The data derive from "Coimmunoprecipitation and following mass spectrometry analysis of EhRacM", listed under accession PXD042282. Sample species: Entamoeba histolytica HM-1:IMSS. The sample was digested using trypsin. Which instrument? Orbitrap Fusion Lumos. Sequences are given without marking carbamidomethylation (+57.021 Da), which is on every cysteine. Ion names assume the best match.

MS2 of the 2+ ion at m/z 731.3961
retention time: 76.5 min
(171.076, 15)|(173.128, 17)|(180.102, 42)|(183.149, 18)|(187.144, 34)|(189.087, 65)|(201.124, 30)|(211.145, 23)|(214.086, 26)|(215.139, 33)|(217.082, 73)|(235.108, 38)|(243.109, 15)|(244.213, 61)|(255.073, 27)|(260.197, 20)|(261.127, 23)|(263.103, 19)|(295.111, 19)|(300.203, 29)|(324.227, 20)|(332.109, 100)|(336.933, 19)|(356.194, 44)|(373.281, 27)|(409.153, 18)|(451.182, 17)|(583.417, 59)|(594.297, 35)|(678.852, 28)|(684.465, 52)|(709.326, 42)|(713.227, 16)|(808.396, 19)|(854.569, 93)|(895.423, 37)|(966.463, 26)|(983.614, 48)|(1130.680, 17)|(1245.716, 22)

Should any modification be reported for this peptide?
No, none.

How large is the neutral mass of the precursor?
By the relation M = (m/z − 1.00728) × 2, M is 1460.778 Da.

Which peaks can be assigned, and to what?
internal PI-28: 183.149
internal IT-28: 187.144
a2: 189.087
internal PI: 211.145
internal IT: 215.139
b2: 217.082
internal DF-28: 235.108
y2: 260.197
internal DF: 263.103
internal PIL: 324.227
b3: 332.109
y3: 373.281
y5: 583.417
y6: 684.465
y8: 854.569
y9: 983.614
y10: 1130.680
y11: 1245.716

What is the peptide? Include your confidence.
- SEDFEGITPILLK | confident, 99%

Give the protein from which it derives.
Uncharacterized protein (EHI_120860, C4M7Q2), residues 263 to 275.

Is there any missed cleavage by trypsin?
None present.

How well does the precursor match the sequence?
Computed m/z 731.3954, giving +0.9 ppm error.